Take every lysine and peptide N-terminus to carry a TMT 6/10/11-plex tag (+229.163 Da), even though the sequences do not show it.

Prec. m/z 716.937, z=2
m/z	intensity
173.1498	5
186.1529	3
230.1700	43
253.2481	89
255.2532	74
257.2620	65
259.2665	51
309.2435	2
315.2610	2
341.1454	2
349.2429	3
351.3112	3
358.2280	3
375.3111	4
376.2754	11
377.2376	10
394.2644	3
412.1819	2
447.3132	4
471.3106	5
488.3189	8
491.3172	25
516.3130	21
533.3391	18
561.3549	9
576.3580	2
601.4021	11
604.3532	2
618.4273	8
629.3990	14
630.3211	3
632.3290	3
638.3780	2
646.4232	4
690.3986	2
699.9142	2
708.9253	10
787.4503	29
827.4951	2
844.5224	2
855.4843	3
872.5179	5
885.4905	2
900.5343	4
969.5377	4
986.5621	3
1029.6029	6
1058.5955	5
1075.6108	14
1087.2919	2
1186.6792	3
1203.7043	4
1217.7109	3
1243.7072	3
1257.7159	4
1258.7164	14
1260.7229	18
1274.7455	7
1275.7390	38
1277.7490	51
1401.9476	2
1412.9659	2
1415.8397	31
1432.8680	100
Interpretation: FRLPENAK (prob. 99%)
Modifications: only the fixed ones
Formula: C60[13C]8H111N15[15N]2O16
Calculated monoisotopic mass: 1431.8604 Da
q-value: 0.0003
Neutral mass: 1431.859 Da
Stretches of unproven order: none
Identified fragments: tag ion = 230.1700, a1 = 349.2429, y1 = 376.2754, b1 = 377.2376, y2 = 447.3132, b2-NH3 = 516.3130, b2 = 533.3391, y3 = 561.3549, a3 = 618.4273, b3-NH3 = 629.3990, b3 = 646.4232, y4 = 690.3986, y5 = 787.4503, a5 = 844.5224, b5-NH3 = 855.4843, b5 = 872.5179, y6 = 900.5343, b6-NH3 = 969.5377, b6 = 986.5621, prec = 1432.8680

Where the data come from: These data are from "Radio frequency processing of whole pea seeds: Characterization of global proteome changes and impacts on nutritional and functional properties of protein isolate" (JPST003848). The biological material was derived from Lathyrus oleraceus subsp. oleraceus. Recorded for this sample: material: seed protein isolate. The proteins had been digested by trypsin. Source instrument: Q Exactive.